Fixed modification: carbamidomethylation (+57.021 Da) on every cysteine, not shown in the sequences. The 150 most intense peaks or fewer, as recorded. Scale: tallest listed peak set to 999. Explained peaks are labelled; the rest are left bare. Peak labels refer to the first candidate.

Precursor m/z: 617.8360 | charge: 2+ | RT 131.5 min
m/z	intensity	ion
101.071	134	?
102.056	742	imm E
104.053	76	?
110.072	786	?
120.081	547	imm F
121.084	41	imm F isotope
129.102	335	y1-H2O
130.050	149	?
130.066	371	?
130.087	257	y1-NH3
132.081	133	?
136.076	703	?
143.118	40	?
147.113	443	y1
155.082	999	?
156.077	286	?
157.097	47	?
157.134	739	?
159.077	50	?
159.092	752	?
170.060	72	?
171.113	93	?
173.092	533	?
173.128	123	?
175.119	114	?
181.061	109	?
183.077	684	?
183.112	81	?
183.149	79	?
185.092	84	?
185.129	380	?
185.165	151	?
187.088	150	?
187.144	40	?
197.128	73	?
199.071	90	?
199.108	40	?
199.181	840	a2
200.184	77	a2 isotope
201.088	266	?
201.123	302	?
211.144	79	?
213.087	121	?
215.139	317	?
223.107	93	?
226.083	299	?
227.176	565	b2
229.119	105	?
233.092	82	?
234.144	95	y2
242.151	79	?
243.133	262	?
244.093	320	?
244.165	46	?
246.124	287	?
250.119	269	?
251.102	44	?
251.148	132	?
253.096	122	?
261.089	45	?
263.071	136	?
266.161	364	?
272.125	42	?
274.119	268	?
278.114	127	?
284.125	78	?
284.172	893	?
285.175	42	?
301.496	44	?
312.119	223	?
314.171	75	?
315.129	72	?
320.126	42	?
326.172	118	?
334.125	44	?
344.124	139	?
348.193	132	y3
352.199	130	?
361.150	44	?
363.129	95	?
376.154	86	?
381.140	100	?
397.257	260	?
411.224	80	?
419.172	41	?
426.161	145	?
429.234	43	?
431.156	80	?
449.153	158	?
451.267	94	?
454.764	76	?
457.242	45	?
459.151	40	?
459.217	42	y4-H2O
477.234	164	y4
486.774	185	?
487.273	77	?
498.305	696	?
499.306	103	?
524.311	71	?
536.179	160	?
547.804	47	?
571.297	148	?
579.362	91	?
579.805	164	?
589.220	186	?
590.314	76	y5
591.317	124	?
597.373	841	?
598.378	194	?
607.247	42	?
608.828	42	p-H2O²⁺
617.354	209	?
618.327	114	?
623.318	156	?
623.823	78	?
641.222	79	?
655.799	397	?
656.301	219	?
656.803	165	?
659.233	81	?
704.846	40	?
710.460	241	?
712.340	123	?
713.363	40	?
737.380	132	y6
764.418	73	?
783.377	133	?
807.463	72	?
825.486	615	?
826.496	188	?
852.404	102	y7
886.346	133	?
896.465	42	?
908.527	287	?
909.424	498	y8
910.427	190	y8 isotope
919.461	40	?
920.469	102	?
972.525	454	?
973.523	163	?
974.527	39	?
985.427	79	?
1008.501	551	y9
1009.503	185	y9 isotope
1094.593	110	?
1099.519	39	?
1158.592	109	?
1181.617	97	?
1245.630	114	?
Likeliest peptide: LLVGDFIENSK, probability 0.99
Modifications: none
Theoretical neutral mass: 1233.6605 Da
Source protein: Vacuolar protein sorting 13 homolog D (VPS13D, A0A8V0ZAE9)
Species: Gallus gallus

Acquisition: Experimental condition: organism: Gallus gallus; fraction: high-pH fraction 7. Digestion enzyme: trypsin. Spectra were recorded on Q Exactive using HCD fragmentation.